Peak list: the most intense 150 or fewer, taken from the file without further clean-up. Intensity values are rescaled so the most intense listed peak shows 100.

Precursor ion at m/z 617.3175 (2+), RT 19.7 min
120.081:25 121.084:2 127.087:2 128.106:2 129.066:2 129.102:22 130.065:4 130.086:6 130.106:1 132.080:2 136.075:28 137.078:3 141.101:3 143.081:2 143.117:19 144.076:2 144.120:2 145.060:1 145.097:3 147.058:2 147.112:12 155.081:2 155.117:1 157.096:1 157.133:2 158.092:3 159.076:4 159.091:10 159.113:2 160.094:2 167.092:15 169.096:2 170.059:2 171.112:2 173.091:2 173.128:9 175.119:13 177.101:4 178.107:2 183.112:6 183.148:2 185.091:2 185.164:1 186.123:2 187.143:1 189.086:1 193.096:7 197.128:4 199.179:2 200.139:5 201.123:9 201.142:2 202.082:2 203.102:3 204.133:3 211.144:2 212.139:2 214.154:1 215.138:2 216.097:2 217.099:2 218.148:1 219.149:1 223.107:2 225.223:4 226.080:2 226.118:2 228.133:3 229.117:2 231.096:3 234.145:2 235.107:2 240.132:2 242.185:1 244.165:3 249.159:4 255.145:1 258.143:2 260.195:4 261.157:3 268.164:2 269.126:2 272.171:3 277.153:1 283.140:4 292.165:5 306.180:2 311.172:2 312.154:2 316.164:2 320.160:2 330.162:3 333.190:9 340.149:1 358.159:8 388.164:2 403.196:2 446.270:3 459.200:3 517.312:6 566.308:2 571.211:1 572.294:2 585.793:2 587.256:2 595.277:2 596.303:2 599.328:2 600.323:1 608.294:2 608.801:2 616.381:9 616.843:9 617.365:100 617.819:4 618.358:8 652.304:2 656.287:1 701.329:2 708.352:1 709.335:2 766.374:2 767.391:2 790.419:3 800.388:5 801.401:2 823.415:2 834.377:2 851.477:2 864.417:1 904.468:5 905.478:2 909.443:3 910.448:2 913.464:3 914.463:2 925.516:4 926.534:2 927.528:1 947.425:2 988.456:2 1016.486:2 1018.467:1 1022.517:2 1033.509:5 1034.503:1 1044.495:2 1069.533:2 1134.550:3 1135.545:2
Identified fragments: 147.112: y1; 333.190: y2; 446.270: y3; 517.312: y4; 790.419: y6; 904.468: y7; 1033.509: y8; 1134.550: y9; 201.123: b2; 330.162: b3; 129.102: y1-H2O; 130.086: y1-NH3; 316.164: y2-NH3; 1016.486: y8-NH3; 183.112: b2-H2O; 312.154: b3-H2O; 173.128: a2; 388.164: int(NC(pam)V); 459.200: int(NC(pam)VA); 159.091: imm W; 130.106: y1-H2O 13C; 160.094: imm W 13C; 905.478: y7 13C; 1034.503: y8 13C; 1135.545: y9 13C
Rank 1: VTENC(pam)VAIWK (0.75)
Neutral mass: 1232.620 Da

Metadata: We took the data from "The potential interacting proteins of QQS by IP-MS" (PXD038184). Taxon: Arabidopsis thaliana. Sample conditions: material: anthers; time: flower stage 12-15; extract: immunoprecipitate. Digestion protease: trypsin. Measured on LTQ (HCD).